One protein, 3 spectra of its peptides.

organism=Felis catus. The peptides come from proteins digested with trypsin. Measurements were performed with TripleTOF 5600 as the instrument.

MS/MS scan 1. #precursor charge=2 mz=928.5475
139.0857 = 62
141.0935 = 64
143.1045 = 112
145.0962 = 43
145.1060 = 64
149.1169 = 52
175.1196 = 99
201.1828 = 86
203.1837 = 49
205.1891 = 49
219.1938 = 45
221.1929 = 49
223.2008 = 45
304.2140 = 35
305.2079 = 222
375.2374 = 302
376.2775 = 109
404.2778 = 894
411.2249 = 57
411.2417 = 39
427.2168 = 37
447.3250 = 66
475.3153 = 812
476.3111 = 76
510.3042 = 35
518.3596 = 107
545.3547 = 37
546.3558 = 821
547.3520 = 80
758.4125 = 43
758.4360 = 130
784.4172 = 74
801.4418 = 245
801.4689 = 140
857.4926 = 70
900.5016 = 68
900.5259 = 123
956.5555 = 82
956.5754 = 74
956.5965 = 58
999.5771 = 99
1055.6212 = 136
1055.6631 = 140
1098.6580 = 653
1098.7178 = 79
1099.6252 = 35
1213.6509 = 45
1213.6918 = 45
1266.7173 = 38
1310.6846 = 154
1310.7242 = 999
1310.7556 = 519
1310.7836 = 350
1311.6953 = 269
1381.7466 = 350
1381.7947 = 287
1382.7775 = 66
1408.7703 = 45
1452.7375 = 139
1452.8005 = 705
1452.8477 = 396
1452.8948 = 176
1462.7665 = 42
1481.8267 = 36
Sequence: [+304.2054]-VAAPDVVVPTLDTVR (prob. 0.99)
Matched peaks: {"y1": 175.1196, "y3": 375.2374, "b1": 404.2778, "PDVV internal": 411.2249, "PTLD internal": 427.2168, "a2": 447.3250, "b2": 475.3153, "a3": 518.3596, "b3": 546.3558, "b5": 758.4360, "y7-NH3": 784.4172, "y7": 801.4418, "b6": 857.4926, "y8": 900.5259, "b7": 956.5754, "y9": 999.5771, "b8": 1055.6212, "y10": 1098.6580, "y11": 1213.6918, "y12": 1310.7242, "y13": 1381.7466, "y14": 1452.8005, "b12": 1481.8267}

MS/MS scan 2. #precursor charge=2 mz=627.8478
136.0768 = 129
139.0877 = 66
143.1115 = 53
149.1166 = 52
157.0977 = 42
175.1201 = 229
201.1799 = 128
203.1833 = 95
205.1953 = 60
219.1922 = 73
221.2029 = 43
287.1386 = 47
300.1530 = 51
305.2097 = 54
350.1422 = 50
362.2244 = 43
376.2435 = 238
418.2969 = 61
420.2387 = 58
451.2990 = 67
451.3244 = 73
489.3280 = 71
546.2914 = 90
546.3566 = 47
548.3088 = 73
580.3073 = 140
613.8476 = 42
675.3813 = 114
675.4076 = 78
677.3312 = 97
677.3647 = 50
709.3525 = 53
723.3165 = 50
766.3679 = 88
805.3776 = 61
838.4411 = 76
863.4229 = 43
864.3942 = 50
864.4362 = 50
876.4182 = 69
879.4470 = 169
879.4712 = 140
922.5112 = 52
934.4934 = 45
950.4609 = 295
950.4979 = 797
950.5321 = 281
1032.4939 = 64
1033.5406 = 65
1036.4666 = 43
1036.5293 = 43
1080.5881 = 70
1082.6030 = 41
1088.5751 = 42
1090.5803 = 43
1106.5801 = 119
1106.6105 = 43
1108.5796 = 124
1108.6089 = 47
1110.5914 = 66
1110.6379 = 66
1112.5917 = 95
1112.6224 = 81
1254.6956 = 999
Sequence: [+304.2054]-ALGEYLER (prob. 0.99)
Matched peaks: {"imm. Y": 136.0768, "y1": 175.1201, "y2-NH3": 287.1386, "whole tag": 305.2097, "b1": 376.2435, "b2": 489.3280, "b3": 546.3566, "y4": 580.3073, "b4": 675.4076, "y5": 709.3525, "y6": 766.3679, "y7": 879.4470, "b7": 1080.5881, "precursor": 1254.6956}

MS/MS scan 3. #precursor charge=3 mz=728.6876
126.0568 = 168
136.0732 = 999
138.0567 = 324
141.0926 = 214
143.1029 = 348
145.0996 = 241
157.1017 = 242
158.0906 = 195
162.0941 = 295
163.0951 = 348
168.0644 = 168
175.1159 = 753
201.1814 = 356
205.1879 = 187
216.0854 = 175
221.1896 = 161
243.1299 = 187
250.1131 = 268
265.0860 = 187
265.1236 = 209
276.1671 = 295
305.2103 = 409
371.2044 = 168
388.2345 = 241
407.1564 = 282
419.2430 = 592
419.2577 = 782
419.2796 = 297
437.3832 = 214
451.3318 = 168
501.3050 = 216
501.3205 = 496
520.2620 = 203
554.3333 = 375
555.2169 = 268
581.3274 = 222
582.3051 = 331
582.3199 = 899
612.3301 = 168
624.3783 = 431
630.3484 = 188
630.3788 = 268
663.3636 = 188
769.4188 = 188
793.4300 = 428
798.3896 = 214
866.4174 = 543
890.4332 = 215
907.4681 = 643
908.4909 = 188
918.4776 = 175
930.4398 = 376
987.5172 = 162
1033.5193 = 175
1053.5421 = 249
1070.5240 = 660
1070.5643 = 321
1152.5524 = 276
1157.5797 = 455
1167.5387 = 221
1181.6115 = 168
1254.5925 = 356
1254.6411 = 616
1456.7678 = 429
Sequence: [+304.2054]-NYM[+15.9949]SNPSYNYEIVNR (prob. 0.99)
Matched peaks: {"imm. Y": 136.0732, "y1-NH3": 158.0906, "y1": 175.1159, "y3-NH3": 371.2044, "y3": 388.2345, "NYE internal": 407.1564, "b1": 419.2577, "y4": 501.3205, "a2": 554.3333, "b2": 582.3199, "y5": 630.3484, "y6": 793.4300, "b4-H2O": 798.3896, "y7-NH3": 890.4332, "y7": 907.4681, "b5": 930.4398, "y8": 1070.5240, "y9": 1157.5797, "y10": 1254.5925}

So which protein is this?
AAA+ ATPase domain-containing protein (DYNC1H1, A0ABI7XU61).